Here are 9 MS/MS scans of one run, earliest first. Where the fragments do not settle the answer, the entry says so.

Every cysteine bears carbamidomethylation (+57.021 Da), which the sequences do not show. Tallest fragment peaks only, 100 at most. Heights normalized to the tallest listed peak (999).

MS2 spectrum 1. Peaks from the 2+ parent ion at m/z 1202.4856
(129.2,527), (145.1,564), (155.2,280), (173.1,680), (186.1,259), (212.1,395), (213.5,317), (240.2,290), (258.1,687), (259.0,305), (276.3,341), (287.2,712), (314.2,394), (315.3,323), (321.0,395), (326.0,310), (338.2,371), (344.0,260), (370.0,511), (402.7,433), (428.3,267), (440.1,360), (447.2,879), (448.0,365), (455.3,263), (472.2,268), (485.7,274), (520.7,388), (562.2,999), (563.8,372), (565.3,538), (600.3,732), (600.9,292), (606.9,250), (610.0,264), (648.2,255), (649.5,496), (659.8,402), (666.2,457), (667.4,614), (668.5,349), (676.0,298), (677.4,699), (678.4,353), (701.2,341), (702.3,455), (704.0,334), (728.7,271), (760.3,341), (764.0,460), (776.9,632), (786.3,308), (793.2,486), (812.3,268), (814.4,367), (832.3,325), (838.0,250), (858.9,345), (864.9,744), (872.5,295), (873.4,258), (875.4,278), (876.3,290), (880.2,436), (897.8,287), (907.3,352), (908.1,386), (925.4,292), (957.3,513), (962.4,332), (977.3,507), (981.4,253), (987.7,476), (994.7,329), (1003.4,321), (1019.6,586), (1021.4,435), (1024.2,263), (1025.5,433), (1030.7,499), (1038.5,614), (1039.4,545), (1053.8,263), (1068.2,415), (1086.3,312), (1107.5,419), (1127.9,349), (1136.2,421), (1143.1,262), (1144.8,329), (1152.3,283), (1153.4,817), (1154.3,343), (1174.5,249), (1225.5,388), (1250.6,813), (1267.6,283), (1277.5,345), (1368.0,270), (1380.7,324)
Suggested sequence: TANANQTHSNIDYDT(ph)DDGNEK isolated at M+1 (99%)
Theoretical neutral mass: 2401.9296 Da; Observed mass: 2402.957 Da (M+1 peak)
Ions assigned:
a2: 145.1
b2-H2O: 155.2
b2: 173.1
b3: 287.2
y4: 447.2
y4 iso1: 448.0
b5-NH3: 455.3
b5: 472.2
y5: 562.2
b6: 600.3
y6: 677.4
y6 iso1: 678.4
b7: 701.2
y7-H3PO4: 760.3
b16-H3PO4(2+): 872.5
y8-H3PO4: 875.4
b9: 925.4
y9-H3PO4: 1038.5
b12: 1267.6

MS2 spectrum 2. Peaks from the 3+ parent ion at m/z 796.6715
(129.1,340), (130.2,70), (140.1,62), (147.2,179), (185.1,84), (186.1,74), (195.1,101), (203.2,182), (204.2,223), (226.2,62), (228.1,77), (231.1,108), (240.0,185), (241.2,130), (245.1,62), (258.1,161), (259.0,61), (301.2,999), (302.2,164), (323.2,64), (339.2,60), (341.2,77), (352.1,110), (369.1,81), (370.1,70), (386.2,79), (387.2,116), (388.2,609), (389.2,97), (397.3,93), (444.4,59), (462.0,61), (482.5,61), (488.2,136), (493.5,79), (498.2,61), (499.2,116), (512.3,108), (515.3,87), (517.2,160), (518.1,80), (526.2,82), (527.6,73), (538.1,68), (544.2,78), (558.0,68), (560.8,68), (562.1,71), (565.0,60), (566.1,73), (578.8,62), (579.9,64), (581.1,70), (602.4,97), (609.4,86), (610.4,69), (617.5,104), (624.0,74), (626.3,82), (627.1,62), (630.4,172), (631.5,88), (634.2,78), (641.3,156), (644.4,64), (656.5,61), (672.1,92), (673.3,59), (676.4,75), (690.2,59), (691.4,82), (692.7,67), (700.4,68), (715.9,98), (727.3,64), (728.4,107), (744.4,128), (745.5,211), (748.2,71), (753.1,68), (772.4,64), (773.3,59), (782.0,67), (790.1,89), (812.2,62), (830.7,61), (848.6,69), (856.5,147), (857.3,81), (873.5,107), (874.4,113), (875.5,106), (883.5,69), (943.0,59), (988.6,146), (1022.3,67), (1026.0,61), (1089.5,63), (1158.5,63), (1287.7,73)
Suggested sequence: TEKEEQEQES(ph)TDENLESPGK isolated at M+1 (85%); or TEKEEQEQEST(ph)DENLESPGK isolated at M+1 (15%)
Theoretical neutral mass: 2385.9697 Da; Observed mass: 2386.993 Da (M+1 peak)
Ions assigned (first sequence):
y1-H2O: 129.1
y1: 147.2
a2: 203.2
y2: 204.2
b2: 231.1
y3: 301.2
b3-H2O: 341.2
y4: 388.2
y4 iso1: 389.2
b4: 488.2
y5: 517.2
y11-H3PO4(2+): 579.9
y6: 630.4
y6 iso1: 631.5
y12-H3PO4(2+): 644.4
b11-H2O(2+): 691.4
b11(2+): 700.4
b6-NH3: 728.4
y7: 744.4
b7-H2O or y8-NH3: 856.5
y8: 873.5
b7: 874.4
y9: 988.6
y10: 1089.5
y11-H3PO4: 1158.5
y12-H3PO4: 1287.7

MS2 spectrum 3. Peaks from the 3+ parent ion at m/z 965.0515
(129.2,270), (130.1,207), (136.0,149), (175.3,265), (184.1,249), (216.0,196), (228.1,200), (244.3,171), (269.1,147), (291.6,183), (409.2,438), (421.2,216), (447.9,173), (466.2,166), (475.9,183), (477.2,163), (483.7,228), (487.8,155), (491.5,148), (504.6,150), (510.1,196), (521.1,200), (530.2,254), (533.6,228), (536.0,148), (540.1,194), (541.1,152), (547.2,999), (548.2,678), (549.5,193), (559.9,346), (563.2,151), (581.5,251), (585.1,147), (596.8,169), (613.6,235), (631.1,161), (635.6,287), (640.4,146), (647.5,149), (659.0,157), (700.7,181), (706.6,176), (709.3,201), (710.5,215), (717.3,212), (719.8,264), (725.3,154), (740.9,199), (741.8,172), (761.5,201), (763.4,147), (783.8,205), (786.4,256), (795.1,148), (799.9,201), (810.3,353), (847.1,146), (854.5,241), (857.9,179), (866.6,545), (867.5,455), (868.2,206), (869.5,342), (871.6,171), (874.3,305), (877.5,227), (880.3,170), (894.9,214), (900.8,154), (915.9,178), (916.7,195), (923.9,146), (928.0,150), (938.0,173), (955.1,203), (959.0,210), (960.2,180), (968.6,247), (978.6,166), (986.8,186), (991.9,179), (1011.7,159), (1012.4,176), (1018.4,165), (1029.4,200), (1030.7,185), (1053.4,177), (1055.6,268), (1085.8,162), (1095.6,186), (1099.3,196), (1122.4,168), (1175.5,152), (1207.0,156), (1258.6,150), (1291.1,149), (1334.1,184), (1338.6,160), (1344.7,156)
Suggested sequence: RFQDPS(ph)DS(ph)DLNDDGDSTGTGAATPHR isolated at M+1 (95%)
Theoretical neutral mass: 2891.1033 Da; Observed mass: 2892.133 Da (M+1 peak)
Ions assigned:
a1: 129.2
y1: 175.3
y3: 409.2
b4 or b8(2+): 547.2
y5: 581.5
y7: 709.3
y16(2+): 786.4
y8: 810.3
b25-H3PO4(3+): 874.3
precursor-H2O(3+): 959.0
y10: 968.6
y11: 1055.6
b24(2+): 1291.1

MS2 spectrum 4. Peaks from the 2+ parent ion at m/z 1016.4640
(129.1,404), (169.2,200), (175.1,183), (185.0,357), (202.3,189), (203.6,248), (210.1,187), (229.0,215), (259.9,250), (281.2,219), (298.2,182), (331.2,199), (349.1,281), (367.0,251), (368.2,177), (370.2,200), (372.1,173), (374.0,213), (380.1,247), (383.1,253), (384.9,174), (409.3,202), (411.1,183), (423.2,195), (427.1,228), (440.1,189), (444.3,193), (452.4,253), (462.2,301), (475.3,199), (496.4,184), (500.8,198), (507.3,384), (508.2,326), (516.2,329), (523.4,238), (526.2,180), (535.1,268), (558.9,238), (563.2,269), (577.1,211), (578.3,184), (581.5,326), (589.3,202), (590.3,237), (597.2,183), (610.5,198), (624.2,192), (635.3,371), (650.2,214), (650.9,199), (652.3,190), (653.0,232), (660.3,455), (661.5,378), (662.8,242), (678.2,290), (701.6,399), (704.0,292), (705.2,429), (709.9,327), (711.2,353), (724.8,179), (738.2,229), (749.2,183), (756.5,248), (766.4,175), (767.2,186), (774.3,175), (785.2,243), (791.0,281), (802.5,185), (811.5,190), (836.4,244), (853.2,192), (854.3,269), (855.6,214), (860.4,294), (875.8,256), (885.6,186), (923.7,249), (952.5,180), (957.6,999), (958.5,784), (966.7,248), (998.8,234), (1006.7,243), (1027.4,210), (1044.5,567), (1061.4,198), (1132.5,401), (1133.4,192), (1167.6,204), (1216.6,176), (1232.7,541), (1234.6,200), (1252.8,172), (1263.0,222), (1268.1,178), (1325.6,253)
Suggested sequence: ASS(ph)SNNSATSSPSIANSQLK isolated at M+1 (30%); or ASSS(ph)NNSATSSPSIANSQLK isolated at M+1 (30%); or AS(ph)SSNNSATSSPSIANSQLK isolated at M+1 (30%); or ASSSNNS(ph)ATSSPSIANSQLK isolated at M+1 (5%)
Observed mass: 2030.913 Da (M+1 peak)
Ions assigned (first sequence):
y1-H2O: 129.1
a3: 298.2
y3-H2O: 370.2
y4: 475.3
y5: 589.3
b6-NH3: 624.2
y13(2+): 652.3
y6: 660.3
b7-NH3: 711.2
y8: 860.4
y9: 957.6
y10: 1044.5
y12: 1232.7

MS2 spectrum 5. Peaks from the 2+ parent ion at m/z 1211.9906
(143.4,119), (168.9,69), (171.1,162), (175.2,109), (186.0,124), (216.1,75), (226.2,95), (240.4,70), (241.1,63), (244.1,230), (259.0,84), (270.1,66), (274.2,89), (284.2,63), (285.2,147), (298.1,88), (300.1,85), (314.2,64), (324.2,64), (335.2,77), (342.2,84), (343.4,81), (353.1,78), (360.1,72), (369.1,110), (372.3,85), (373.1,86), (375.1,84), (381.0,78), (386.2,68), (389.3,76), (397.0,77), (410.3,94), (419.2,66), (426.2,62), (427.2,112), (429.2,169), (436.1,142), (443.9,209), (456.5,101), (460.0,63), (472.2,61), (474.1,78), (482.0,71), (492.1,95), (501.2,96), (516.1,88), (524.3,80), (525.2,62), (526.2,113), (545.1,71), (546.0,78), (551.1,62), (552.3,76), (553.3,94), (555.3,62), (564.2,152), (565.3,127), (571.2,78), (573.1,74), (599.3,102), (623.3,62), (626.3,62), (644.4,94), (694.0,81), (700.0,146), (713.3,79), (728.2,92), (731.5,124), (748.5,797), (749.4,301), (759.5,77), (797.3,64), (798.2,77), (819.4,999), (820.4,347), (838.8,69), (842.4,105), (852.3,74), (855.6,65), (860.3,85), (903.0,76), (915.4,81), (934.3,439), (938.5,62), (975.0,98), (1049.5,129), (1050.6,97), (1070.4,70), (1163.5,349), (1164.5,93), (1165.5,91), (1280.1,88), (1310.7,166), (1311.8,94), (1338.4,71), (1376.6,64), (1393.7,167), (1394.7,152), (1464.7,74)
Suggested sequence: VANEETDTAT(ph)FNDDAPSGATCR isolated at M+1 (85%); or VANEETDT(ph)ATFNDDAPSGATCR isolated at M+1 (10%)
Theoretical neutral mass: 2420.9428 Da; Observed mass: 2421.967 Da (M+1 peak)
Ions assigned (first sequence):
b2: 171.1
y1: 175.2
b3: 285.2
y2: 335.2
a4: 386.2
y3-NH3: 419.2
y3: 436.1
b5-NH3: 526.2
y5: 564.2
b6-H2O: 626.3
b6: 644.4
a7 or y7-NH3: 731.5
y7: 748.5
y7 iso1: 749.4
b7: 759.5
y8: 819.4
y8 iso1: 820.4
b8-H2O: 842.4
b8: 860.3
y9: 934.3
y10: 1049.5
y10 iso1: 1050.6
y11: 1163.5
y11 iso1: 1164.5
y12: 1310.7
y12 iso1: 1311.8
y13-H3PO4: 1393.7
y13-H3PO4 iso1: 1394.7
y14-H3PO4: 1464.7

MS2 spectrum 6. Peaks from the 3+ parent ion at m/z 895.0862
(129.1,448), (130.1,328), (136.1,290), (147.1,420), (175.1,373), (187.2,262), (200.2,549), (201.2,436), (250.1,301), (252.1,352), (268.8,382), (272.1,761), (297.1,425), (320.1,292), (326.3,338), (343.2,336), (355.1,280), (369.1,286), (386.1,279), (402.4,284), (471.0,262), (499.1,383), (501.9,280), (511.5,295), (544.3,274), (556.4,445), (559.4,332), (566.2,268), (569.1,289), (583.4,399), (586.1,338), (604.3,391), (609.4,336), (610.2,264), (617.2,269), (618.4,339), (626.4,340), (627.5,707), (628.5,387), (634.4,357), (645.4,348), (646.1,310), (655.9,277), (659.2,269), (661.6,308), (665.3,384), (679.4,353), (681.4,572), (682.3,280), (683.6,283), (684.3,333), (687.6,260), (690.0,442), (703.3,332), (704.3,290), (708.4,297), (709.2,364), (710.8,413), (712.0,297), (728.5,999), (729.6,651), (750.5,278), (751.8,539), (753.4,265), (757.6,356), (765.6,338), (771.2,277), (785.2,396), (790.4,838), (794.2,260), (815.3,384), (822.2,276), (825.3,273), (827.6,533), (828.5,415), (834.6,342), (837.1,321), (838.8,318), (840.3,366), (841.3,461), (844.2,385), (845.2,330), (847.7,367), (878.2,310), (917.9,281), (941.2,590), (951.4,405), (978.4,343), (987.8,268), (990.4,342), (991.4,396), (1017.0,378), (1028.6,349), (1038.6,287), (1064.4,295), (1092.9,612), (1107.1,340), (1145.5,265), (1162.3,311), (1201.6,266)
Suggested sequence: NIS(ph)PDSSLSHNASSNTYVTAAAAAPR isolated at M+1 (65%); or NISPDSSLSHNASS(ph)NTYVTAAAAAPR isolated at M+1 (10%); or NISPDSSLSHNASSNT(ph)YVTAAAAAPR isolated at M+1 (5%); or NISPDSSLSHNAS(ph)SNTYVTAAAAAPR isolated at M+1 (5%)
Observed mass: 2682.237 Da (M+1 peak)
Ions assigned (first sequence):
Imm-Y: 136.1
y1: 175.1
a2: 200.2
y3: 343.2
y6: 556.4
y7-H2O: 609.4
y7: 627.5
y7 iso1: 628.5
y8: 728.5
y9: 827.6
b19(2+): 1028.6
y21(2+): 1038.6
b20(2+): 1064.4

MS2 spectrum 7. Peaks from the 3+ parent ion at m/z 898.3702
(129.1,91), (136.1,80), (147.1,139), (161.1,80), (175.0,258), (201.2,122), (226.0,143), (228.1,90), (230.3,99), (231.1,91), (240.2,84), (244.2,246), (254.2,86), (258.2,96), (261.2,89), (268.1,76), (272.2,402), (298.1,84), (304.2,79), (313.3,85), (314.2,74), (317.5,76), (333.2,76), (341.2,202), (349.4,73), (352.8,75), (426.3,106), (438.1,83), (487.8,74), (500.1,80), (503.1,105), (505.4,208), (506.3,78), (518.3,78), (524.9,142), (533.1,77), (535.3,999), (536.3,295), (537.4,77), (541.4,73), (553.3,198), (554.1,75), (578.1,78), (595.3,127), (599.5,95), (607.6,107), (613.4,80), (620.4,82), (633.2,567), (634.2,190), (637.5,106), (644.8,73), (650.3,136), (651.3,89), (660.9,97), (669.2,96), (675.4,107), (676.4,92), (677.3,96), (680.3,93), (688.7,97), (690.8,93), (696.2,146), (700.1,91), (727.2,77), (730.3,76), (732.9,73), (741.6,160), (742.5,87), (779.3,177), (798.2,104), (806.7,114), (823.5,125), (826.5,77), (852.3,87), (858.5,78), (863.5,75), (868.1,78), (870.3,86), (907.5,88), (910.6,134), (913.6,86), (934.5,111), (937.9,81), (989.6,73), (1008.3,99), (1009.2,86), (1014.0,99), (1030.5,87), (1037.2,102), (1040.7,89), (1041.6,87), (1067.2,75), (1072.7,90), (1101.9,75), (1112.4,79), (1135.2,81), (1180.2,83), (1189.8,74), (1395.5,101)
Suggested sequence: SSSSTSLNSHS(ph)PLM(ox)TAMEDPPS(ph)PR isolated at M+1 (25%); or SSSSTS(ph)LNSHSPLM(ox)TAMEDPPS(ph)PR isolated at M+1 (20%); or SS(ph)SSTSLNSHSPLM(ox)TAMEDPPS(ph)PR isolated at M+1 (10%); or S(ph)SSSTSLNSHSPLM(ox)TAMEDPPS(ph)PR isolated at M+1 (10%)
Observed mass: 2692.089 Da (M+1 peak)
Ions assigned (first sequence):
a2: 147.1
b2 or y1: 175.0
y2-H2O: 254.2
y5-H3PO4(2+): 268.1
y2: 272.2
y3-H3PO4: 341.2
y4-H3PO4: 438.1
y4-H2O: 518.3
y5-H3PO4: 535.3
y5: 633.2
y5 iso1: 634.2
b7 or y6-H3PO4: 650.3
y6-H2O: 730.3
y7-H3PO4: 779.3
y8: 1008.3
b19(2+): 1030.5

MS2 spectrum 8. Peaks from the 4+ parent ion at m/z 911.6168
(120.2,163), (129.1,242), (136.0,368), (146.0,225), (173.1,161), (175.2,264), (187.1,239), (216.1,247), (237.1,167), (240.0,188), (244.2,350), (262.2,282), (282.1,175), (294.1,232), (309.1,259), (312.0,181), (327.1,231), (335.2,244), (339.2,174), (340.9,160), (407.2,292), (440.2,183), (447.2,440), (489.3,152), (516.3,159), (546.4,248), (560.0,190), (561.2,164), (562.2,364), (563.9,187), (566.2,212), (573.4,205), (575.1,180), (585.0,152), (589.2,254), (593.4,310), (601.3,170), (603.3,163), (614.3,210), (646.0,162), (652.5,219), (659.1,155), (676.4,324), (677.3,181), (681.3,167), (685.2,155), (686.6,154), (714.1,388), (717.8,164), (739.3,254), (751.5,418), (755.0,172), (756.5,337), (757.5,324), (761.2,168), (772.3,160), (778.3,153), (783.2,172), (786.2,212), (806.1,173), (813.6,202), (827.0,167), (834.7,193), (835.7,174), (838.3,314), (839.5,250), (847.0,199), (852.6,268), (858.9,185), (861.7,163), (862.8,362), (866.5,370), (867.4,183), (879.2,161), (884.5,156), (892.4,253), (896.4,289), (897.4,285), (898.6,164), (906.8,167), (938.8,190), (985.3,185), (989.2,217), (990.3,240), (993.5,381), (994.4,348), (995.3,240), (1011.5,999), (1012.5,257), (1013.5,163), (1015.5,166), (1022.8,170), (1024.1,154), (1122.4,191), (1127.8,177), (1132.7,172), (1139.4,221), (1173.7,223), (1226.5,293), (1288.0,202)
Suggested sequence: VHGISVSADFDS(ph)DNEDNEDGSFSQN(deam)GYNDNASR (75%); or VHGISVSADFDS(ph)DNEDNEDGSFSQNGYN(deam)DNASR (10%)
Observed mass: 3642.438 Da
Ions assigned (first sequence):
Imm-F: 120.2
Imm-Y: 136.0
y1: 175.2
b2: 237.1
y2-H2O: 244.2
y2: 262.2
b3: 294.1
b7(2+): 340.9
b4: 407.2
y4: 447.2
y5: 562.2
b6: 593.4
y6: 676.4
y6 iso1: 677.3
b14-H3PO4(2+): 714.1
b8: 751.5
b9: 866.5
b9 iso1: 867.4
y8: 896.4
y9: 1011.5
y9 iso1: 1012.5
y10: 1139.4
y11: 1226.5

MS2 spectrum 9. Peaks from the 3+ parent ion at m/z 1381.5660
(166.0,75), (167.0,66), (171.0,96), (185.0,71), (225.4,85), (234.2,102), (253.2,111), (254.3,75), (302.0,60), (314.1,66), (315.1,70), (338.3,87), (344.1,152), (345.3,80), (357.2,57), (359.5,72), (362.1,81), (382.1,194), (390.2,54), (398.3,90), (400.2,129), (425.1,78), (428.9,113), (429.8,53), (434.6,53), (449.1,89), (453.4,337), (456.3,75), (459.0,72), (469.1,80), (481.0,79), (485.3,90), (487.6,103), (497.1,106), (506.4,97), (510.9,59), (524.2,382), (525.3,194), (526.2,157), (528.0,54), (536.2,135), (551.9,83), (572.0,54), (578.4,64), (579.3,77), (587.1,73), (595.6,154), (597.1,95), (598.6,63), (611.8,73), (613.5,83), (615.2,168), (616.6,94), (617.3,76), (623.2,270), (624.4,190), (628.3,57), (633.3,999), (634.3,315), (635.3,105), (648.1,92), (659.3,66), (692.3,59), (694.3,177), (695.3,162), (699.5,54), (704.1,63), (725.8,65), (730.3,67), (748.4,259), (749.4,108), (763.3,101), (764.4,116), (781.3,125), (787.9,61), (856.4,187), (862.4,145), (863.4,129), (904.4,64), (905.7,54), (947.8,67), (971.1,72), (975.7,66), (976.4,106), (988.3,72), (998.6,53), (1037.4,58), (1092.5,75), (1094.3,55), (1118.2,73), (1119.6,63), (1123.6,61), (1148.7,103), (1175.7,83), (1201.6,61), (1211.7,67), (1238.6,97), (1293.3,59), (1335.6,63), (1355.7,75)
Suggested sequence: DHEAAVASVTAADNDDPMDIDDTDADT(ph)DAENLDPSSQSK isolated at M+1 (55%); or DHEAAVASVTAADNDDPMDIDDT(ph)DADTDAENLDPSSQSK isolated at M+1 (40%)
Observed mass: 4141.676 Da (M+1 peak)
Ions assigned (first sequence):
y2: 234.2
b2: 253.2
y3-H2O: 344.1
y3: 362.1
b3: 382.1
y4: 449.1
b4: 453.4
b5: 524.2
y5: 536.2
b6: 623.2
y6: 633.3
y6 iso1: 634.3
b7: 694.3
y7-H2O: 730.3
y7: 748.4
y7 iso1: 749.4
b8-H2O: 763.3
b8: 781.3
b9-H2O: 862.4
b12: 1123.6
y11: 1175.7
b13: 1238.6
b14-NH3: 1335.6

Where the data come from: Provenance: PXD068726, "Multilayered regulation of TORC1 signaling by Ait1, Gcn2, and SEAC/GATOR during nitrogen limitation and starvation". The material is from Saccharomyces cerevisiae. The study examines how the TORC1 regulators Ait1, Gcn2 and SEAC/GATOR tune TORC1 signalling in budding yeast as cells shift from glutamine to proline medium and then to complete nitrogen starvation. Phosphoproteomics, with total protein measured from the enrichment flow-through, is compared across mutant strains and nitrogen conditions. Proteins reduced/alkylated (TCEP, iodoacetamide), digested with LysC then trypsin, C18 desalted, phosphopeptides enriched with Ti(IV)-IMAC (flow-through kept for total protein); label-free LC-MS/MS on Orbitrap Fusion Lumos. Peptides were produced with trypsin as the protease. Data were collected on Orbitrap Fusion Lumos. Fragment m/z values are accurate only to about 0.5.